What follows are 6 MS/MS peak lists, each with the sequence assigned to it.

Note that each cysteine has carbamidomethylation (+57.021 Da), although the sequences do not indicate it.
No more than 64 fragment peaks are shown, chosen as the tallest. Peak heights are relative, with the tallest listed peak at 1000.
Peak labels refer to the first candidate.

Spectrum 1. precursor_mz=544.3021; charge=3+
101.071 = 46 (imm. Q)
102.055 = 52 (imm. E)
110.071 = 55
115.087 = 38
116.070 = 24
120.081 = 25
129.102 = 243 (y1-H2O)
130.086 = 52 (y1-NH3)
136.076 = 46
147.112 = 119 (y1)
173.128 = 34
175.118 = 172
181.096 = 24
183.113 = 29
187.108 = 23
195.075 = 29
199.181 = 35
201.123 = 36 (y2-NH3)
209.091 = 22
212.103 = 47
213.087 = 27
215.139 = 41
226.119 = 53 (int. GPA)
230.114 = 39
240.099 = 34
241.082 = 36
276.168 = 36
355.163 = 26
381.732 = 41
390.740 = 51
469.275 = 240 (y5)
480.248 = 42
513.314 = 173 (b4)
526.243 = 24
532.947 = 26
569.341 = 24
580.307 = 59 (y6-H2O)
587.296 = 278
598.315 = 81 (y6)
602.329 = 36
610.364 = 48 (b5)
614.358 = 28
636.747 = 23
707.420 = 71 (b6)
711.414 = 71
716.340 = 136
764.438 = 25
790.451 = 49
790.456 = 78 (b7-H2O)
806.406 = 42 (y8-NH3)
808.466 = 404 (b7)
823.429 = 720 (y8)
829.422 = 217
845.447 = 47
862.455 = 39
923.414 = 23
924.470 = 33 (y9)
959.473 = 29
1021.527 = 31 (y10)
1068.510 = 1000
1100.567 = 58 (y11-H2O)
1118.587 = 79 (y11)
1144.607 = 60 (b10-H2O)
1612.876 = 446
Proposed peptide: RKVEPPTPQEPGPAK
Confidence in the match: 99%
Explained intensity: 44%

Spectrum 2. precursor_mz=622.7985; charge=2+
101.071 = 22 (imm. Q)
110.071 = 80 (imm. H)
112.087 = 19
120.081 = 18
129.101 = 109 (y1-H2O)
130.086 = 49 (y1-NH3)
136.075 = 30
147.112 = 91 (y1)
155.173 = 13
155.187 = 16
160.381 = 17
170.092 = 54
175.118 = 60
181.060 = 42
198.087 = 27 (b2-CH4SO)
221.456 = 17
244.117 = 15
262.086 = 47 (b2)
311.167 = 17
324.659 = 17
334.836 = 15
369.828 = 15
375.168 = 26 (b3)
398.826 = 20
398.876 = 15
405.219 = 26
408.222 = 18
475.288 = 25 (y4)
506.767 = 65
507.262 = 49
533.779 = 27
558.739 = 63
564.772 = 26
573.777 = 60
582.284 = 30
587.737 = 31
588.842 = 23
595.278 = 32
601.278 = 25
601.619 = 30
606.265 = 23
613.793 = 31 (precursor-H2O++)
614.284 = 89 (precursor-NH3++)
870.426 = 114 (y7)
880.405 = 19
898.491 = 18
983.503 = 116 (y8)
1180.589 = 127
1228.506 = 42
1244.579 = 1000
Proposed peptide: NM(ox)IEEHSQLK
Confidence in the match: 90%
Explained intensity: 28%

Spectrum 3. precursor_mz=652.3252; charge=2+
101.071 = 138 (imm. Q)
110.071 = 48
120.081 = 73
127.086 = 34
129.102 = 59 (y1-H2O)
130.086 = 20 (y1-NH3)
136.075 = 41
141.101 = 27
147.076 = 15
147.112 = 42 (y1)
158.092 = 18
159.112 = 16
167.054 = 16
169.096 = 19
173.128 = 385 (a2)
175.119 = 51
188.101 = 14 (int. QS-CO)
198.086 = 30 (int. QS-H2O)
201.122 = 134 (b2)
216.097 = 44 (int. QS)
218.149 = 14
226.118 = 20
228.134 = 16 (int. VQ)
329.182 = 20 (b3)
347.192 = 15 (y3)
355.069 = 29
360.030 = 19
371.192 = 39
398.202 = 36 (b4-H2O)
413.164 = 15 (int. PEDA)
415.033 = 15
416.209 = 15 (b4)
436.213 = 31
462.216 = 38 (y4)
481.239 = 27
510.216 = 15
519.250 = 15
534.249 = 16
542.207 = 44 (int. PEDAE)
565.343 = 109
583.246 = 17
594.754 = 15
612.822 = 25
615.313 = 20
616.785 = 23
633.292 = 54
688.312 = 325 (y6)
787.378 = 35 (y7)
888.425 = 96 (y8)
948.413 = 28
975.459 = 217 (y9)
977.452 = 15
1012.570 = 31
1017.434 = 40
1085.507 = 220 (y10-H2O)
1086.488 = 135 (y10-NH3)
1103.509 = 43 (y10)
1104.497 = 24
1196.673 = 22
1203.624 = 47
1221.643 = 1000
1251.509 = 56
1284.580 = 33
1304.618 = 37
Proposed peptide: TVQSTVPEDAEK
Confidence in the match: 99%
Explained intensity: 49%

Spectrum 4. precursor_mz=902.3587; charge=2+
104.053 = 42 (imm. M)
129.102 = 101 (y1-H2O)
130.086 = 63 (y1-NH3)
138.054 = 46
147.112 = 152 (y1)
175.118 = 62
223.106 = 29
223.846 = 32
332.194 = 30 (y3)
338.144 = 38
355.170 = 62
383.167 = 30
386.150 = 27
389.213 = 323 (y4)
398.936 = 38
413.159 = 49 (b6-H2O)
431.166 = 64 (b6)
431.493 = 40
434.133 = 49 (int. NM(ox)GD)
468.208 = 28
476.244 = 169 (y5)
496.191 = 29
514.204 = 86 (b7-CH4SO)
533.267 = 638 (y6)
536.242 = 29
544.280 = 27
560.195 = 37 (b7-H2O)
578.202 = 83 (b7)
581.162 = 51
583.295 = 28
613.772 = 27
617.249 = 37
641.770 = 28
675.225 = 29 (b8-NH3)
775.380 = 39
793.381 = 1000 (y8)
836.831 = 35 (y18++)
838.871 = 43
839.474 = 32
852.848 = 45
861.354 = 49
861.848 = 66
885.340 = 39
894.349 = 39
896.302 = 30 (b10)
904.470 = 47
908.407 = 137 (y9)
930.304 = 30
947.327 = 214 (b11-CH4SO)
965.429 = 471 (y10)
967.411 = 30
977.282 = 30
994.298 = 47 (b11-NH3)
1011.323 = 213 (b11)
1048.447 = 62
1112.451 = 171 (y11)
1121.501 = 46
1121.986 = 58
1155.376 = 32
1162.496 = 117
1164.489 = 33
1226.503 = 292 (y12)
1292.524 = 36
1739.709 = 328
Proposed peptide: MGGGGAM(ox)NM(ox)GDPYGSGGQK
Confidence in the match: 99%
Explained intensity: 71%

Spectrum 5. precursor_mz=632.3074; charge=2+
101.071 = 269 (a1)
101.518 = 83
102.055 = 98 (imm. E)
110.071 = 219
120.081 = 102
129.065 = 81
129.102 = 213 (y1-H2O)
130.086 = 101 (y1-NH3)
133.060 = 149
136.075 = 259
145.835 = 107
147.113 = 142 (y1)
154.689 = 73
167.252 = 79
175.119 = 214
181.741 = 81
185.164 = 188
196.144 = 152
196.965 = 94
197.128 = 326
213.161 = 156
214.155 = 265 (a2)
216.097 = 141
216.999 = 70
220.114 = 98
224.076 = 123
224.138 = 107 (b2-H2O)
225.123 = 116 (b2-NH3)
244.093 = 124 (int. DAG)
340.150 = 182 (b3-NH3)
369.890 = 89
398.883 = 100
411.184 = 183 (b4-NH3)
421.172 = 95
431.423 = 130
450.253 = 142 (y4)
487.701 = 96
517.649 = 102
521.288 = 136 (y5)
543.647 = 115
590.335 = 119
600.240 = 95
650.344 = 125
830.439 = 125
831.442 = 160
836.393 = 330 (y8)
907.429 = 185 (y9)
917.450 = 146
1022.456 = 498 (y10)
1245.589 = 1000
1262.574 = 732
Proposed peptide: QLDAGEEATTTK
Confidence in the match: 99%
Explained intensity: 34%

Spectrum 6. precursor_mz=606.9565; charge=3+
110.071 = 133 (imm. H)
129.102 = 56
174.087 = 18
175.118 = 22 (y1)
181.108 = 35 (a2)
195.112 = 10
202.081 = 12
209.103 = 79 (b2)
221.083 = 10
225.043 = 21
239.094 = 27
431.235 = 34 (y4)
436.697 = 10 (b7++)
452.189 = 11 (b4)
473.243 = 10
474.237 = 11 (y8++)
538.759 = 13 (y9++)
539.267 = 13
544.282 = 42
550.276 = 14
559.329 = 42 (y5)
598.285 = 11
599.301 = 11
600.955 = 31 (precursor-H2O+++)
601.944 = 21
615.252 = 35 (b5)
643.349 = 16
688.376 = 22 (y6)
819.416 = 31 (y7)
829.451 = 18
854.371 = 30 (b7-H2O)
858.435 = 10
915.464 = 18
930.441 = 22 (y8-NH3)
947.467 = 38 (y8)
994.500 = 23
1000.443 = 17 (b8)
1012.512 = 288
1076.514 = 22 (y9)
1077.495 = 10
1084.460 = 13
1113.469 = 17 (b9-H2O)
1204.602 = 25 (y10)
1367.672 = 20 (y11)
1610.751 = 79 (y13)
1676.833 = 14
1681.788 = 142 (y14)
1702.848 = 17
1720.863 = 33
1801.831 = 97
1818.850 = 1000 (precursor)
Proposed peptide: HADQYKEQMEKANAR
Confidence in the match: 99%
Explained intensity: 70%

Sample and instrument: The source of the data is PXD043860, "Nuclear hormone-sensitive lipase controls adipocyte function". The analysed material came from Homo sapiens. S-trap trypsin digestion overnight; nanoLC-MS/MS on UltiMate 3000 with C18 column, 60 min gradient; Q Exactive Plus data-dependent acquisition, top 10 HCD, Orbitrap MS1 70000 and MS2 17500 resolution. Digestion: trypsin. Fragment peaks have been charge-reduced to 1+ wherever their charge could be determined.